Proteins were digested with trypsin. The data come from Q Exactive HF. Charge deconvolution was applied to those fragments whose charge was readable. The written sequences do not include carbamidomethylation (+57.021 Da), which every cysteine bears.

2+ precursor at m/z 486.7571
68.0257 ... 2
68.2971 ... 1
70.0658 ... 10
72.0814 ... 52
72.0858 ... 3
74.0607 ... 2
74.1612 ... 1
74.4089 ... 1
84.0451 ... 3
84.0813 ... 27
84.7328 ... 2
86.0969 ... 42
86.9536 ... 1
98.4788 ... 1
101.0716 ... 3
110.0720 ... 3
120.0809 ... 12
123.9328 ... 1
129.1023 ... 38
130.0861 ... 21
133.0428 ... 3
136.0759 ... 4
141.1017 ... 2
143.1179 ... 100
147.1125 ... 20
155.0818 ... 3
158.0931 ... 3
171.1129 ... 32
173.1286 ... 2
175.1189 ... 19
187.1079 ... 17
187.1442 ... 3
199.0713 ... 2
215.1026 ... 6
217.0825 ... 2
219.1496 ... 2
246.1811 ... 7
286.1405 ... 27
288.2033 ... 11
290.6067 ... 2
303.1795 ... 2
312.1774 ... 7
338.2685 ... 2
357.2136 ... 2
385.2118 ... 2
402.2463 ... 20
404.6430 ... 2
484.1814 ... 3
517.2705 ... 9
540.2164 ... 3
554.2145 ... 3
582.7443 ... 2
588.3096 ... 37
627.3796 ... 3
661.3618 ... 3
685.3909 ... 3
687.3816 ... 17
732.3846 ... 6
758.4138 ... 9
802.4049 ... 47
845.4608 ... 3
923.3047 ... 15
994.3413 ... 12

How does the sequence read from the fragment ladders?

Precursor at m/z 486.7571 and 2+, hence neutral mass 971.500 Da.

y series, read from the C-terminus, starting from water plus a proton (19.018):
y1 175.1189: +156.1011 = R
y2 303.1795: +128.0606 = Q
y3 402.2463: +99.0668 = V
y4 517.2705: +115.0242 = D
y5 588.3096: +71.0391 = A
y6 687.3816: +99.0720 = V
y7 802.4049: +115.0233 = D
MH+ exceeds the last y ion by 170.10, corresponding to maybe A + V, or G + L/I; order not shown

b ions: N-terminus first, starting mass one proton (1.007):
b2 171.1129: +170.1056 = maybe A + V, or G + L/I; order not shown
b3 286.1405: +115.0276 = D
b4 385.2118: +99.0713 = V

These steps get as far as [170.1056 Da]DVADVQR, leaving the gaps open.

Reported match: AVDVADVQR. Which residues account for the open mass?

170.1056 = AV (calculated 170.106)
Whole peptide: calculated 971.504 Da, measured 971.500.

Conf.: 99%
Labelled peaks: y(1) (175.1189), y(2) (303.1795), y(3) (402.2463), y(4) (517.2705), y(5) (588.3096), y(6) (687.3816), y(7) (802.4049), b(2) (171.1129), b(3) (286.1405), b(4) (385.2118), y(1)-NH3 (158.0931), a(2) (143.1179), a(4) (357.2136), internal VD-CO (187.1079), internal VD (215.1026), Imm-V (72.0814), Imm-Q-NH3 (84.0451), Imm-Q (101.0716)